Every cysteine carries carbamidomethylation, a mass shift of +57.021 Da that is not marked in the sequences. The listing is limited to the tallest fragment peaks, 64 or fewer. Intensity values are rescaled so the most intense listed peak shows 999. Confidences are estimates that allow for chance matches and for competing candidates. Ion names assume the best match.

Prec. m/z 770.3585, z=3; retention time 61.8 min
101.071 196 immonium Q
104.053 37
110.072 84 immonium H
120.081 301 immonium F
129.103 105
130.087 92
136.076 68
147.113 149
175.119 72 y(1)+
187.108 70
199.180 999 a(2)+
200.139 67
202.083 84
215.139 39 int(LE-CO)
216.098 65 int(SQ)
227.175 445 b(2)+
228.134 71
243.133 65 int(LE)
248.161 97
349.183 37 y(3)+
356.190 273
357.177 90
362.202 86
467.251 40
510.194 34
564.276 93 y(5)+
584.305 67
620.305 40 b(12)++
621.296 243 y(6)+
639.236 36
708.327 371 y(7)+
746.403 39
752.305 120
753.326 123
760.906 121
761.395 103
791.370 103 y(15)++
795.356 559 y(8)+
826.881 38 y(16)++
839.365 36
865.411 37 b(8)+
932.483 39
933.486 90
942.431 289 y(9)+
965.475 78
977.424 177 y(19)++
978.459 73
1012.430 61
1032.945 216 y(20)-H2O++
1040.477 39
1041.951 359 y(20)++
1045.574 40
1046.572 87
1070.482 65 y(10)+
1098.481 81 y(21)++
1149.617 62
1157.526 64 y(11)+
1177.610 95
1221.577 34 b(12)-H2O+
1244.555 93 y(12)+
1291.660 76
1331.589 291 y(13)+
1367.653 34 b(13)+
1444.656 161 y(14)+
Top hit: LLEGEDAHLSSSQFSSGSQSSR [very strong]
PTMs: none
Theoretical neutral mass: 2308.0567 Da
Mass error: -1.3 ppm
Intensity explained: 67%
Bond coverage: 17 of 21
Protein match: Keratin, type I cytoskeletal 14 (KRT14, P02533)
Location: 418-439
Stretches of unproven order: G4-D6, S18-Q19

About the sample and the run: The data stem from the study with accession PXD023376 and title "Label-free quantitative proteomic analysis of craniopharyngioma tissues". The sample material stems from Homo sapiens. Conditions of this sample: material: tumor tissue; clinical group: adamantinomatous craniopharyngioma. Peptides were generated by digestion with trypsin. Fragment spectra were generated by HCD and measured on Q Exactive Plus.